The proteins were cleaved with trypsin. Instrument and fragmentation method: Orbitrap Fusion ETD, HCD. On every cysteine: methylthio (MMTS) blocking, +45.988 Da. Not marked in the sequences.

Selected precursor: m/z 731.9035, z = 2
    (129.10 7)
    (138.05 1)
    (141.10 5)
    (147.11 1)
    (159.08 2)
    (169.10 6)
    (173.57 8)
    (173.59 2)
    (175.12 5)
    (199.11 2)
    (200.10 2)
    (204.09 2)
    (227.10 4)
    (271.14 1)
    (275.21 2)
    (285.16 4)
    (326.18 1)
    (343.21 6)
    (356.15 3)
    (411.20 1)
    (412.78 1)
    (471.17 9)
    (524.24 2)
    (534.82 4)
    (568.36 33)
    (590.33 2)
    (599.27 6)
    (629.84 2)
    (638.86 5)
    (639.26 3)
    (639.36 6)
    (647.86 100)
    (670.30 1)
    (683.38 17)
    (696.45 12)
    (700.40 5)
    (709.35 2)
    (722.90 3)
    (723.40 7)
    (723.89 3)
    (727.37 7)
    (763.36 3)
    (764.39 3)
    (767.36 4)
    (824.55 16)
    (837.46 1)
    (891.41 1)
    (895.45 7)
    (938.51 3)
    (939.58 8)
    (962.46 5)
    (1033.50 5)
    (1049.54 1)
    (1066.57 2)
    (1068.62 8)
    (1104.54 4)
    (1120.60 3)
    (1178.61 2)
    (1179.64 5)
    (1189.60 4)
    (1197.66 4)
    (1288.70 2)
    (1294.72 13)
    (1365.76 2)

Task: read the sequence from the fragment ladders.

Precursor neutral mass is 1461.792 Da (m/z 731.9035, charge state 2+).

The y ions, taken from the C-terminus, build up from water plus a proton (19.018):
y1 175.12: +156.10 = R
y3 343.21: +168.09 = a mass that would fit A + P
y5 568.36: +225.15 = a mass that would fit K + P
y6 696.45: +128.09 = K
y7 824.55: +128.10 = K
y8 939.58: +115.03 = D
y9 1068.62: +129.04 = E
y10 1197.66: +129.04 = E
y11 1294.72: +97.06 = P
y12 1365.76: +71.04 = A
Step from the final y ion to the whole peptide (MH+): 97.04 = P

b ladder, starting at 1.007 for a proton, read from the N-terminus:
b2 169.10: +168.09 = a mass that would fit A + P
b? 524.24: +355.14 = unidentified residues
b? 639.26: +115.02 = D
b? 767.36: +128.10 = K
b? 895.45: +128.09 = K
b? 1120.60: +225.15 = a mass that would fit K + P
b? 1288.70: +168.10 = a mass that would fit A + P
Final b -> MH+ less water: 156.09 = R

Combined: PAPEEDKK<225.15><168.10>R. These steps give only the mass of each gap.

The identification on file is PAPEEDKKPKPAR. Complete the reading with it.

PK accounts for the 225.15 gap (calc. 225.148).
PA accounts for the 168.10 gap (calc. 168.090).
The whole peptide comes to 1461.794 Da, against 1461.792 measured.

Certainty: 99%
What each peak is:
mz,ion
141.10,a2
169.10,b2
175.12,y1
199.11,int PE-28
227.10,int PE
326.18,y3-17
343.21,y3
356.15,int PEE
412.78,y7^2+
471.17,int PEED
524.24,b5
534.82,y9^2+
568.36,y5
590.33,y10-18^2+
599.27,int PEEDK
638.86,y11-18^2+
639.26,b6
639.36,y11-17^2+
647.86,y11^2+
683.38,y12^2+
696.45,y6
722.90,p-18^2+
723.40,p-17^2+
727.37,int PEEDKK
767.36,b7
824.55,y7
895.45,b8
939.58,y8
1068.62,y9
1120.60,b10
1197.66,y10
1288.70,b12
1294.72,y11
1365.76,y12